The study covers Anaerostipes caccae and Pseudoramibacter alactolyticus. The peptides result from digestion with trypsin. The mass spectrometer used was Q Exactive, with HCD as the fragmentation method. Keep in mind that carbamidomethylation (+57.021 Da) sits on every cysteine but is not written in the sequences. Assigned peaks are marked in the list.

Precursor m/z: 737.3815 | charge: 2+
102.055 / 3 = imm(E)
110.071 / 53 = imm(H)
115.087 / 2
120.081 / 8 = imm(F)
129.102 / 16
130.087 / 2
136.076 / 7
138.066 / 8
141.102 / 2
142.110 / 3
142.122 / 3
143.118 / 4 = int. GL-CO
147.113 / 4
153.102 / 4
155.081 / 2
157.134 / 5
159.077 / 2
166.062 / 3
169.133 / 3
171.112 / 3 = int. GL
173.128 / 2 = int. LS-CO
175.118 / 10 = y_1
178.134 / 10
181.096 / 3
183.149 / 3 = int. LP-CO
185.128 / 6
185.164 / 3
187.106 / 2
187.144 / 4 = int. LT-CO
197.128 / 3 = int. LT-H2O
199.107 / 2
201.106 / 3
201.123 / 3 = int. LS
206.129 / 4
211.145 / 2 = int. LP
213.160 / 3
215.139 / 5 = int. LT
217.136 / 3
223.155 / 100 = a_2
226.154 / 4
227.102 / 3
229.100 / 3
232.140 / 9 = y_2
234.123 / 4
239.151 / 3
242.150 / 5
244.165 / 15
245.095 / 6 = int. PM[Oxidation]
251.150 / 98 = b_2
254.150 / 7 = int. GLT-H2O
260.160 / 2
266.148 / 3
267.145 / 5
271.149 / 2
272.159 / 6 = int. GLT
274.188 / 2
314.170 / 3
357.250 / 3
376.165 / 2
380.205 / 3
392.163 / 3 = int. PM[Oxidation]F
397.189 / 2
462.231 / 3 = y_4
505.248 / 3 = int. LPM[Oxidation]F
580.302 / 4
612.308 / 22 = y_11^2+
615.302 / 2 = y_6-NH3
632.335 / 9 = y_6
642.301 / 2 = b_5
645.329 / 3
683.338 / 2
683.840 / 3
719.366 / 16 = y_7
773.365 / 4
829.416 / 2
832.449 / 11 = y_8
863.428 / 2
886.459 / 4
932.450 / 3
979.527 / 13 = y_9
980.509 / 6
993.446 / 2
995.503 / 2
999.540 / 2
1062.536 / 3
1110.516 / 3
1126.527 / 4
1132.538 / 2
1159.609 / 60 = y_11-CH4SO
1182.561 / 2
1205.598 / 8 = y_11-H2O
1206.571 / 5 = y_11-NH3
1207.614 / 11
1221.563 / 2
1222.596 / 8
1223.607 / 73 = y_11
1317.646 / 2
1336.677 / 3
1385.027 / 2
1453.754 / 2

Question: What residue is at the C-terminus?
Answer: R, that is, arginine.

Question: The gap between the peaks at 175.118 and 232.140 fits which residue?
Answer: Between the peaks lies a gap of 57.022, matching glycine (G), for which the residue mass is 57.021.

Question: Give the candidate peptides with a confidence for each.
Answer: HLPM[Oxidation]FLSGLTEGR
Estimated confidence: 99%

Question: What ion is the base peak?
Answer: What appears at m/z 223.155 is a_2, namely the first 2 residues (HL), charge 1+, minus CO.

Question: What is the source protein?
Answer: Putative iron-sulfur cluster-binding protein (HMP0721_2473, E6MKD7, Pseudoramibacter alactolyticus), residues 443 to 455.

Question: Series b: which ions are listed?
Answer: b2 and b5.